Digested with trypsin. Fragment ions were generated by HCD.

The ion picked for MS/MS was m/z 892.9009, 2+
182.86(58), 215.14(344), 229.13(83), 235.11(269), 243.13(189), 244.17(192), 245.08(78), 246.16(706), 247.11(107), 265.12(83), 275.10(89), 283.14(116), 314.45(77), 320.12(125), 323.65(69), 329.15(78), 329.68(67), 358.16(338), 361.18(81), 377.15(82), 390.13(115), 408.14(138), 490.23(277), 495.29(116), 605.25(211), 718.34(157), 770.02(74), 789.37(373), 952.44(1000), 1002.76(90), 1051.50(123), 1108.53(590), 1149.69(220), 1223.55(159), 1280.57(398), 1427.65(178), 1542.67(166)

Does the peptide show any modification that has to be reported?
Yes. To report: deamidation on N6.

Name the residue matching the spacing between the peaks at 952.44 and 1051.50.
Gap of 99.06 observed, consistent with residue mass 99.07 for valine (V).

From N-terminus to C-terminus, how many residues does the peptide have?
Residue count: 16.

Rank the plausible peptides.
- LEDFGN(+0.98)GVYALDEDAR 99%

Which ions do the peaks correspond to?
- 246.16: y2
- 361.18: y3
- 490.23: y4
- 605.25: y5
- 718.34: y6
- 789.37: y7
- 952.44: y8
- 1051.50: y9
- 1108.53: y10
- 1223.55: y11
- 1280.57: y12
- 1427.65: y13
- 1542.67: y14
- 243.13: b2
- 358.16: b3
- 229.13: y2-NH3
- 215.14: a2
- 235.11: internal-YA
- 245.08: internal-ED
- 320.12: internal-DFG
- 329.15: internal-GN(+0.98)GV
- 377.15: internal-FGN(+0.98)G

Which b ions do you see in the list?
b2 and b3.

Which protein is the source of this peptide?
L-cysteine S-thiosulfotransferase subunit SoxA (soxA, Q8KDM7), residues 55 to 70.